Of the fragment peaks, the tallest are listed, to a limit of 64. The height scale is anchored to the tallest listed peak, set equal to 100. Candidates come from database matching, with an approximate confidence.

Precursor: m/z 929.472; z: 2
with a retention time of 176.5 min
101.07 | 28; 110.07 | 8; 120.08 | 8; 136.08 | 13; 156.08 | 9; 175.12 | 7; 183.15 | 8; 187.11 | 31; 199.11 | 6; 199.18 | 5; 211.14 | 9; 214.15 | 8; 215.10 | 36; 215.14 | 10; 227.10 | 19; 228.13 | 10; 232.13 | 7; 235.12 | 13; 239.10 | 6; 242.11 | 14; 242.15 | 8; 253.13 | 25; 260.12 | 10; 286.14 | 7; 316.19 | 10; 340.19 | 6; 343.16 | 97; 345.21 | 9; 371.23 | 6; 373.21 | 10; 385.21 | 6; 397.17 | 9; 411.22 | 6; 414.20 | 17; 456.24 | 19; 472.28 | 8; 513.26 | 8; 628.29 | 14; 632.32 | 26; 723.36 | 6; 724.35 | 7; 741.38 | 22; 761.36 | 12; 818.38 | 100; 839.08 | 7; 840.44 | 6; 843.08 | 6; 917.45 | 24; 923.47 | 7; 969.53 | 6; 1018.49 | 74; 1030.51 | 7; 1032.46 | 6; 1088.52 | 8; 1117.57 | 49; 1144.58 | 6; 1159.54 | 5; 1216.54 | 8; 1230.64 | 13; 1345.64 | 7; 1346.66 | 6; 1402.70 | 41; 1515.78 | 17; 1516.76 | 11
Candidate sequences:
1. DVQIGDIVTVGEC[Carbamidomethyl]RPLS: 0.99
Formula: C78H132N22O28S
Monoisotopic mass: 1856.9302 Da
Matched intensity: 72%
From protein: Small ribosomal subunit protein uS17 (RPS11, P62280)
Residues the ladder does not order: D1-V2, P15-S17
Explained peaks:
mz,ion
316.19,y3
472.28,y4
632.32,y5
761.36,y6
818.38,y7
917.45,y8
1018.49,y9
1117.57,y10
1230.64,y11
1402.70,y13
1515.78,y14
215.10,b2
343.16,b3
456.24,b4
513.26,b5
628.29,b6
741.38,b7
840.44,b8
723.36,b7-H2O
724.35,b7-NH3
923.47,b9-H2O
187.11,a2
183.15,internal PL-CO
211.14,internal PL
214.15,internal QI-CO
228.13,internal VQ
242.15,internal QI
286.14,internal IGD
385.21,internal GDIV
414.20,internal QIGD
101.07,Imm-Q

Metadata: Sample origin: Homo sapiens. Recorded for this sample: material: colorectal tissue, microdissected cells (FFPE); clinical group: cancer. The spectra were recorded with HCD fragmentation.